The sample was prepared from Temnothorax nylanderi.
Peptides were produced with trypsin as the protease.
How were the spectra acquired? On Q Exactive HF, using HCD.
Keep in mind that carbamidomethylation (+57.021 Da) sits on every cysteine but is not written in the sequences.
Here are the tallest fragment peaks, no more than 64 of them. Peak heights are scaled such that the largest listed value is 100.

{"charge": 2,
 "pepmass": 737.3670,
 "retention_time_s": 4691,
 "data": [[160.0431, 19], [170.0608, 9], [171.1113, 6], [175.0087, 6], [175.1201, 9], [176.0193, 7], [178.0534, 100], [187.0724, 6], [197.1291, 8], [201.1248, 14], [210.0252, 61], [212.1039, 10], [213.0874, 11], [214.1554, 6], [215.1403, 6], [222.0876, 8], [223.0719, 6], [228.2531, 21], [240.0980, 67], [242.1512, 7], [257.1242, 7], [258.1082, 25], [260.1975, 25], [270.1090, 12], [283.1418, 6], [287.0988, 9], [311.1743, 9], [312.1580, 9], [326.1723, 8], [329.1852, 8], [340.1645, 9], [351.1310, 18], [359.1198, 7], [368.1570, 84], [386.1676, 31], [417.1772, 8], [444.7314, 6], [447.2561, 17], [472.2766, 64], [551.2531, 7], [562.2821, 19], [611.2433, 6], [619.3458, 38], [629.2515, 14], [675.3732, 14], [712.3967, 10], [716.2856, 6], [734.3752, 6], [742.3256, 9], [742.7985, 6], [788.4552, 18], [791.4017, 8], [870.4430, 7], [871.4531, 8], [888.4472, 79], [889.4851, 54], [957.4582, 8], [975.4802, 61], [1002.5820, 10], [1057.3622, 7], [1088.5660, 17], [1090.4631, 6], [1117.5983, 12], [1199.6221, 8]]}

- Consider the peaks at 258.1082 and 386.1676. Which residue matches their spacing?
  The peaks are 128.0594 apart, matching glutamine (Q) with residue mass 128.0586.

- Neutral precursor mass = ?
  Result 1472.719 Da; calc: (m/z − 1.00728) × 2.

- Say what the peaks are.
  y2 +LK 260.1975 | y4 +PD 472.2766 | y5 +F 619.3458 | y6 +D 734.3752 | y7 +G 791.4017 | y8 +P 888.4472 | y8^2 444.7314 | y9 +S 975.4802 | y10 +I 1088.5660 | b2 +EQ 258.1082 | b3 +Q 386.1676 | y8-H2O 870.4430 | b2-H2O 240.0980 | b3-H2O 368.1570 | IS internal 201.1248 | PD internal 213.0874 | QI-CO internal 214.1554 | QI internal 242.1512 | QQ internal 257.1242 | PGD internal 270.1090 | QIS-H2O internal 311.1743 | PDL internal 326.1723 | QIS internal 329.1852 | PGDF internal 417.1772

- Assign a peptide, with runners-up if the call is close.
  EQQISPGDFPDLK, very strong, 99%

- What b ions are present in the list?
  b2 and b3.

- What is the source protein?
  EH domain-containing protein 3 (LOC112468395, A0A6J1RKN3, Temnothorax curvispinosus), residues 343 to 355; it is shared, with other genes numbering 1.

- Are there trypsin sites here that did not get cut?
  There are none.